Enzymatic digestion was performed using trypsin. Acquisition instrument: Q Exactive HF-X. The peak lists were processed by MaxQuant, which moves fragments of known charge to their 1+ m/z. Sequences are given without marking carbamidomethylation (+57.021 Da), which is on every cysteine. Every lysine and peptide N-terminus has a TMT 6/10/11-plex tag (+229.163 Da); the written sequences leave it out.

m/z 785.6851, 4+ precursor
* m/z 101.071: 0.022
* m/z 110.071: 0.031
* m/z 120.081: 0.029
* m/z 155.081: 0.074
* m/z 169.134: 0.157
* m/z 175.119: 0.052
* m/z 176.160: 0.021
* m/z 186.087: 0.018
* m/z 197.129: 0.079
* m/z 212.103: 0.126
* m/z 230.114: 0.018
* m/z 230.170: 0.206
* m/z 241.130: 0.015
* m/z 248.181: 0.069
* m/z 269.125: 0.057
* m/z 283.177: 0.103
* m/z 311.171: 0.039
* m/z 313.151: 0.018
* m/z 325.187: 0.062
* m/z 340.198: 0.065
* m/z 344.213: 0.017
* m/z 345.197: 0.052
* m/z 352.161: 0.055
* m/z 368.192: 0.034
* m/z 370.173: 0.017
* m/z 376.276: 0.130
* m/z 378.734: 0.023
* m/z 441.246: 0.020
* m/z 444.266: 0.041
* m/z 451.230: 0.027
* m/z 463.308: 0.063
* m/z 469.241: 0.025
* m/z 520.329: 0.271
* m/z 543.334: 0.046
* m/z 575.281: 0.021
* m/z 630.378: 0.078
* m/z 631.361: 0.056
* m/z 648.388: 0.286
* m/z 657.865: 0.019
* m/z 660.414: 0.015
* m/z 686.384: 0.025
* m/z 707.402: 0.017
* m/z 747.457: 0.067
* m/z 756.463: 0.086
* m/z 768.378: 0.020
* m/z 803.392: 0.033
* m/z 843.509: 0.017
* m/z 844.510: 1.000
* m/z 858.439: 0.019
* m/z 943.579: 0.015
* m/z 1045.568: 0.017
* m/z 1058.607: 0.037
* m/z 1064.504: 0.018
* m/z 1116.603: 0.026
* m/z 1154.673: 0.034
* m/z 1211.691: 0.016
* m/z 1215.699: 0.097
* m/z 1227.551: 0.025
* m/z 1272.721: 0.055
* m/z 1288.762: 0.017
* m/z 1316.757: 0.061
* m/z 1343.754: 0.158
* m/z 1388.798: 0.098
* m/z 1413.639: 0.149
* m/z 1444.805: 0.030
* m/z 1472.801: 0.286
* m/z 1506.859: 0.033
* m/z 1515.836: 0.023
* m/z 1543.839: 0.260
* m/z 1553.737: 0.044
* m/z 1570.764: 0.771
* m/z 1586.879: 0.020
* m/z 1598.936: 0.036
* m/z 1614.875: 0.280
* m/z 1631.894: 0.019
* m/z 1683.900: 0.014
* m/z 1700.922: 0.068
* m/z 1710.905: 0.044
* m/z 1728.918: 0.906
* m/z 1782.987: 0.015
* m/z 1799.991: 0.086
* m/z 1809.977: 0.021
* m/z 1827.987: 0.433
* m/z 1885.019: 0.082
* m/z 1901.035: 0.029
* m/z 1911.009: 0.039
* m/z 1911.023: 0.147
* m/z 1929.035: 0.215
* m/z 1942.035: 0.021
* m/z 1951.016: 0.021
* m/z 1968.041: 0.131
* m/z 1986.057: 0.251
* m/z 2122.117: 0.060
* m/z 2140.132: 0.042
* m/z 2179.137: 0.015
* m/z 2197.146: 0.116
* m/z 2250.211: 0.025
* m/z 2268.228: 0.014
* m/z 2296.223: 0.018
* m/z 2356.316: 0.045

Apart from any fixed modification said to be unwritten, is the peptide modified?
No modifications to list.

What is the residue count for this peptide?
26 residues in total.

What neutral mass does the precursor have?
That works out to 3138.711 Da: (m/z − 1.00728) × 4.

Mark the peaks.
* 376.276 = y1+ +K
* 463.308 = y2+ +S
* 520.329 = y3+ +G
* 648.388 = y4+ +Q
* 747.457 = y5+ +V
* 844.510 = y6+ +P
* 943.579 = y7+ +V
* 1154.673 = y10+ +PGG
* 1211.691 = y11+ +G
* 345.197 = b1+ +D
* 444.266 = b2+ +V
* 543.334 = b3+ +V
* 858.439 = b6+ +EGE
* 1215.699 = b7+ +K
* 1272.721 = b8+ +G
* 1343.754 = b9+ +A
* 1472.801 = b10+ +E
* 1543.839 = b11+ +A
* 1614.875 = b12+ +A
* 1728.918 = b13+ +N
* 1827.987 = b14+ +V
* 1929.035 = b15+ +T
* 1986.057 = b16+ +G
* 2140.132 = b18+ +PG
* 2197.146 = b19+ +G
* 2296.223 = b20+ +V
* 630.378 = y4-H2O+
* 631.361 = y4-NH3+
* 1710.905 = b13-H2O+
* 1809.977 = b14-H2O+
* 1911.023 = b15-H2O+
* 1968.041 = b16-H2O+
* 2122.117 = b18-H2O+
* 2179.137 = b19-H2O+
* 1444.805 = a10+
* 1515.836 = a11+
* 1586.879 = a12+
* 1700.922 = a13+
* 1799.991 = a14+
* 1901.035 = a15+
* 2268.228 = a20+
* 155.081 = internal-GP
* 169.134 = internal-VP-CO
* 186.087 = internal-AN
* 197.129 = internal-VP
* 212.103 = internal-GPG
* 269.125 = internal-GPGG
* 311.171 = internal-PGGV
* 313.151 = internal-TGPG
* 325.187 = internal-PVQ
* 469.241 = internal-PVQGS
* 101.071 = Imm-Q
* 230.170 = whole tag

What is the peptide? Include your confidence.
#1 DVVEGEKGAEAANVTGPGGVPVQGSK | firm